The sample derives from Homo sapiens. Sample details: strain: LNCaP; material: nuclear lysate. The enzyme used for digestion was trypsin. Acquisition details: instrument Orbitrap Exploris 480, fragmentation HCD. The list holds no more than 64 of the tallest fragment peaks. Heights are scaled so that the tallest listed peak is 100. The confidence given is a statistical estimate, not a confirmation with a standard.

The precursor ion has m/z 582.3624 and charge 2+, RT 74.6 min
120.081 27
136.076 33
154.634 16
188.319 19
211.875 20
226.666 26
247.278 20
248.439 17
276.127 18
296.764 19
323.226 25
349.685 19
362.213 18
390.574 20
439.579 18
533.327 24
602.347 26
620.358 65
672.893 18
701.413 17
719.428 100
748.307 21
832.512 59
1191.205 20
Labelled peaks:
* 533.327 = b2 +[TMTpro]-LD
* 620.358 = b3 +S
* 719.428 = b4 +V
* 832.512 = b5 +L
* 602.347 = b3-H2O
* 701.413 = b4-H2O
Ranking:
1. [TMTpro]-LDSVLLLS - good, 95%
Elemental formula: C47[13C]7H95N9[15N]2O16; Species: Homo sapiens; Precursor neutral mass: 1162.710 Da; Residues the ladder does not order: L1-D2, L6-S8